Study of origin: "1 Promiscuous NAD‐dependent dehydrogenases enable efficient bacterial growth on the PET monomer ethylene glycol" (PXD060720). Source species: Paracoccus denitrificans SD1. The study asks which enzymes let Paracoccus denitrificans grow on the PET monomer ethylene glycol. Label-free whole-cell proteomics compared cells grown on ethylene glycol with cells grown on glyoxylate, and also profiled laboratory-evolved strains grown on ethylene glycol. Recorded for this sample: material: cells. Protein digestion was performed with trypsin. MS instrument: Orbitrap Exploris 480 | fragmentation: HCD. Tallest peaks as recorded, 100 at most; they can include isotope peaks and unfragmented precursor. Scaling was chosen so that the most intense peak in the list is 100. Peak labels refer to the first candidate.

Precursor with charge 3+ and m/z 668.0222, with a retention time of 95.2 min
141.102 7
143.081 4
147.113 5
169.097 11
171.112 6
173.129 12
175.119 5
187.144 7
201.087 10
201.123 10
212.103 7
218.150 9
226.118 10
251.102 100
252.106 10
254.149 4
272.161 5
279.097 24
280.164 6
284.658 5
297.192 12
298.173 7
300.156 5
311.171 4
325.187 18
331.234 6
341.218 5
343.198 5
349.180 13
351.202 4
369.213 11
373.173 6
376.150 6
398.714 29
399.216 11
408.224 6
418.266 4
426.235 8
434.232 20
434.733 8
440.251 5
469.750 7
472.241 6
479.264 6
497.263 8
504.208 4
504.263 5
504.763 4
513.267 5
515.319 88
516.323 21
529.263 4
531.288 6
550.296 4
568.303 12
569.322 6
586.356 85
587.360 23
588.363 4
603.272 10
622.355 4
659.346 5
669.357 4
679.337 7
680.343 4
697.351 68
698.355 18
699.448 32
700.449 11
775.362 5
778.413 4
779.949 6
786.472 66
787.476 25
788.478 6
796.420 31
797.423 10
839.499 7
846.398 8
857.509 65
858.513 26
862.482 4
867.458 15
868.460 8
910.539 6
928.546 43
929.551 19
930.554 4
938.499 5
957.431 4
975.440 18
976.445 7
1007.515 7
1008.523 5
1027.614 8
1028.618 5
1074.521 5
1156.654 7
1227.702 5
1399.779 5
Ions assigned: 141.10 -> int(PA-CO), 143.08 -> int(AA), 147.11 -> y1, 169.10 -> int(PA), 171.11 -> int(VA), 201.09 -> int(AE), 201.12 -> y2-NH3, 218.15 -> y2, 226.12 -> int(PAG), 251.10 -> a2, 252.11 -> a2 isotope, 254.15 -> int(VTA-H2O), 272.16 -> int(VTA), 279.10 -> b2, 300.16 -> int(AEV), 325.19 -> int(PAGV), 331.23 -> y3, 341.22 -> y7-H2O 2+, 343.20 -> int(VTAA), 369.21 -> int(SIAP), 373.17 -> int(TAAE), 376.15 -> b3, 418.27 -> y4, 426.24 -> int(PAGVT), 504.21 -> b5, 515.32 -> y5, 516.32 -> y5 isotope, 586.36 -> y6, 587.36 -> y6 isotope, 588.36 -> y6 2nd isotope, 603.27 -> b6, 775.36 -> b8, 786.47 -> y8, 787.48 -> y8 isotope, 788.48 -> y8 2nd isotope, 839.50 -> y9-H2O, 846.40 -> b9, 857.51 -> y9, 858.51 -> y9 isotope, 862.48 -> y19 2+, 910.54 -> y10-H2O, 928.55 -> y10, 929.55 -> y10 isotope, 930.55 -> y10 2nd isotope, 957.43 -> b10-H2O, 975.44 -> b10, 976.45 -> b10 isotope, 1027.61 -> y11, 1028.62 -> y11 isotope, 1156.65 -> y12, 1227.70 -> y13, 1399.78 -> y15
Proposed peptide: DYPAGVTAAEVAASIAPSLAK 0.99
Modifications: none | Elemental formula: C89H144N22O30 | Calculated mass: 2001.0419 Da | Mass error: +1.4 ppm | Bond coverage: 16 of 20 | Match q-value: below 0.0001 | From protein: Threonine--tRNA ligase (thrS, A1B0M2) | Residues: 15-35 | Precursor neutral mass: 2001.045 Da